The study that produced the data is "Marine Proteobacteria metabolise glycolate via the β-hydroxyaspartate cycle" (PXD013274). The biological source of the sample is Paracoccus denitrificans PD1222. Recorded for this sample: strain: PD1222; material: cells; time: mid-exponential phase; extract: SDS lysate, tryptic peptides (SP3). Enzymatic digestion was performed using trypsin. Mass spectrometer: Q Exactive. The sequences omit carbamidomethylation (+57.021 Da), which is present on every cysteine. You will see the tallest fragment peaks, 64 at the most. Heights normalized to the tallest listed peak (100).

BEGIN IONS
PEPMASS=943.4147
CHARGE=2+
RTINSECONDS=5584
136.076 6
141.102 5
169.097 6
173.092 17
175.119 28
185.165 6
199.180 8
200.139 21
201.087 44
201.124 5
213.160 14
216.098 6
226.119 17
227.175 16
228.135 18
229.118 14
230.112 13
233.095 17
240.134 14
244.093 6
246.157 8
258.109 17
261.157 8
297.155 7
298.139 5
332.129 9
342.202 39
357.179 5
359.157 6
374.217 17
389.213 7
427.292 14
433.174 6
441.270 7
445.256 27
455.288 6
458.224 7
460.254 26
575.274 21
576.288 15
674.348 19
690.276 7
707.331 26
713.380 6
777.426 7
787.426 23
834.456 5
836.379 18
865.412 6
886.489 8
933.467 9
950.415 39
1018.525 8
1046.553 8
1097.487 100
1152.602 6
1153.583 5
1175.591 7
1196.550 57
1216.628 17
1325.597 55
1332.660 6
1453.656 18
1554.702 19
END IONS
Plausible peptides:
1. AEMTQEVFNEMMAQAR | very strong
Precursor error: -1.1 ppm; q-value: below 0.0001; Taxon: Paracoccus denitrificans; Residues the ladder does not order: A1-E2
What each peak is:
m/z 173.092: a2
m/z 175.119: y1
m/z 201.087: b2
m/z 201.124: internal-EV-CO
m/z 216.098: internal-NE-CO
m/z 229.118: internal-EV
m/z 230.112: internal-TQ
m/z 233.095: internal-MT
m/z 244.093: internal-NE
m/z 246.157: y2
m/z 258.109: internal-QE
m/z 332.129: b3
m/z 357.179: internal-QEV
m/z 359.157: internal-TQE
m/z 374.217: y3
m/z 433.174: b4
m/z 445.256: y4
m/z 458.224: internal-TQEV
m/z 576.288: y5
m/z 690.276: b6
m/z 707.331: y6
m/z 836.379: y7
m/z 950.415: y8
m/z 1097.487: y9
m/z 1196.550: y10
m/z 1325.597: y11
m/z 1453.656: y12
m/z 1554.702: y13